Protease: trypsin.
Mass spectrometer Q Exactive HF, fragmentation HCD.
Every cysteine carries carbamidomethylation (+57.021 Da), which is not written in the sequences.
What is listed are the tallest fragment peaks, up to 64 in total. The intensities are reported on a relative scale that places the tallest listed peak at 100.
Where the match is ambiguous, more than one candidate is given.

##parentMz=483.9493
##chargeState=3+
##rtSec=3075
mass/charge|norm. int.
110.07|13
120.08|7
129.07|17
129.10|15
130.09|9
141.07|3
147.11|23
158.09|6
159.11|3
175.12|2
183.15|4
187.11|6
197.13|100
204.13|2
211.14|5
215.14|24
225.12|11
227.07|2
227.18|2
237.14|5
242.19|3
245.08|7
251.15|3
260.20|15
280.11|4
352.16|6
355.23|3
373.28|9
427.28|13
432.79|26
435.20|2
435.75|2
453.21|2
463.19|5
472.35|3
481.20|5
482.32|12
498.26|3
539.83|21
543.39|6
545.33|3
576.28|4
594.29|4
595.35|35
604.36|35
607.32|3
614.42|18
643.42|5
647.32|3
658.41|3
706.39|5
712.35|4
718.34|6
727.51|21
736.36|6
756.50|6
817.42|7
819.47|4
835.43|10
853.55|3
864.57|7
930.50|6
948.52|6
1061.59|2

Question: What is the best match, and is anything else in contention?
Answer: EIEDVHLAAVILK
Confidence: 99%

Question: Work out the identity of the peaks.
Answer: [(147.11, "y1"), (260.20, "y2"), (373.28, "y3"), (472.35, "y4"), (543.39, "y5"), (614.42, "y6"), (727.51, "y7"), (864.57, "y8"), (432.79, "y8^2+"), (482.32, "y9^2+"), (539.83, "y10^2+"), (604.36, "y11^2+"), (129.10, "y1-18"), (130.09, "y1-17"), (242.19, "y2-18"), (595.35, "y11-18^2+"), (225.12, "b2-18"), (215.14, "a2"), (227.07, "ED-18 internal"), (227.18, "IL internal"), (237.14, "VH internal"), (245.08, "ED internal"), (251.15, "HL internal"), (352.16, "DVH internal"), (355.23, "LAAV internal"), (481.20, "EDVH internal"), (110.07, "imm(H)")]

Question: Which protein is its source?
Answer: Putative rho GTPase-activating protein 1 (arhgap1, A0A2U9AW01), residues 305 to 317 (not unique: other genes encoding it, 1).

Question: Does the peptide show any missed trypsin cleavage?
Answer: There are none.

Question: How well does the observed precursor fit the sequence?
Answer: The theoretical value, m/z 483.9486, yields a relative error of +1.5 ppm.